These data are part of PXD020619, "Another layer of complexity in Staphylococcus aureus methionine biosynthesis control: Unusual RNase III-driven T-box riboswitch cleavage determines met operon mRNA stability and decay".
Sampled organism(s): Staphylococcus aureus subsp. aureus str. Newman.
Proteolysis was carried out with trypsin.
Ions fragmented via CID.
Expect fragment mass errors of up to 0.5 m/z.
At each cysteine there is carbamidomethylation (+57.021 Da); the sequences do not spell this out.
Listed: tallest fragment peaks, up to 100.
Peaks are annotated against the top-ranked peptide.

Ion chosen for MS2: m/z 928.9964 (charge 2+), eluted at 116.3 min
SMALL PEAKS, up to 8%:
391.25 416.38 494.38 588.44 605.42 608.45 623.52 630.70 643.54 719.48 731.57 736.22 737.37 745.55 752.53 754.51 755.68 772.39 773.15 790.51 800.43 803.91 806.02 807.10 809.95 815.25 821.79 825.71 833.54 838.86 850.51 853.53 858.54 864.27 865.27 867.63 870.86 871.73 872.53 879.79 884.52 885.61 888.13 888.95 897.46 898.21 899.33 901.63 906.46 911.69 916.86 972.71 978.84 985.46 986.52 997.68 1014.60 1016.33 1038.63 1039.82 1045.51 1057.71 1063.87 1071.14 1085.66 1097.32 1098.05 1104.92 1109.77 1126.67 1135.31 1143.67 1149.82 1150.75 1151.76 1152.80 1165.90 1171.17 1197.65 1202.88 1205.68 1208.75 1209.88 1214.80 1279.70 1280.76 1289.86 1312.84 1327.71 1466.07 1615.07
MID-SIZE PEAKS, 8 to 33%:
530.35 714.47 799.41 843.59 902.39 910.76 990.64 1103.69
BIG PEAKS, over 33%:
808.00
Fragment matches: 530.35 y4; 643.54 y5 +I; 714.47 y6 +A; 843.59 y7 +E; 990.64 y8 +F; 1103.69 y9 +L; 1202.88 y10 +V; 1289.86 y11 +S; 1615.07 y14 +PNN; 808.00 y14^2; 872.53 y15^2 +E; 867.63 b8; 1014.60 b9 +F; 1214.80 b11 +EA; 1327.71 b12 +I; 972.71 y8-18; 1085.66 y9-18; 799.41 y14-18^2 or y14-17^2
Sequence: IEPNNSVLFEAINLQR
Estimated probability: 99%
Modified residues: none
Formula: C82H133N23O26
Bond coverage: 10 of 15
Source protein: Large ribosomal subunit protein uL4 (rplD, A6QJ91)
Position in protein: 26-41
Organism: Staphylococcus aureus
Order taken from the database: P3-N5, N13-R16